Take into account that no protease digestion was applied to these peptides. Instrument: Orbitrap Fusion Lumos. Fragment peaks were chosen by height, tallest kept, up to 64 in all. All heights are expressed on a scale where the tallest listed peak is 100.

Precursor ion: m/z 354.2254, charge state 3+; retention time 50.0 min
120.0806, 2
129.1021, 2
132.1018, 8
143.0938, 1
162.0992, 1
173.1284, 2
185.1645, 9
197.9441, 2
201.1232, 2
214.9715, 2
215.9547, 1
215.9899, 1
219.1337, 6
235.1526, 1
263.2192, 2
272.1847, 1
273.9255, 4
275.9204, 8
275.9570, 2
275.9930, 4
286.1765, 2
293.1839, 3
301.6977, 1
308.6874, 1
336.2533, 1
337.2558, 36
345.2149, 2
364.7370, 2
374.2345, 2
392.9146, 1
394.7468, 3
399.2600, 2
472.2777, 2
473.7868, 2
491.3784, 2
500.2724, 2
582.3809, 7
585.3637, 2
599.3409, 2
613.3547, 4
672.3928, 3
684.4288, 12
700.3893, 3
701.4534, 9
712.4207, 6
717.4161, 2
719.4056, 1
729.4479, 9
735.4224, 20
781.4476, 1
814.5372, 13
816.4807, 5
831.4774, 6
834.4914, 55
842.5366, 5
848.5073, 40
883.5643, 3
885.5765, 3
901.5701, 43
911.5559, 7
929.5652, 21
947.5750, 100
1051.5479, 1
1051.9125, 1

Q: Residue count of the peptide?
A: 9 residues.

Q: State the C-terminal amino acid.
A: Leucine or isoleucine, i.e. L/I.

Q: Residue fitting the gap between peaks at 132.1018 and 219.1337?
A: The difference is 87.0319, which corresponds to serine (S), residue mass 87.0320.

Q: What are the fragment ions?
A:
mz,ion
120.0806,F immonium
132.1018,y1
185.1645,a2
201.1232,y2-H2O
219.1337,y2
582.3809,b5
701.4534,a6
712.4207,b6-NH3
729.4479,b6
814.5372,a7
831.4774,y7-NH3
842.5366,b7
848.5073,y7
901.5701,a8
911.5559,b8-H2O
929.5652,b8
947.5750,y8

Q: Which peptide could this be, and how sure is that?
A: LVGRRFLSL
Estimated confidence: 0.99
Not ruled out: none in contention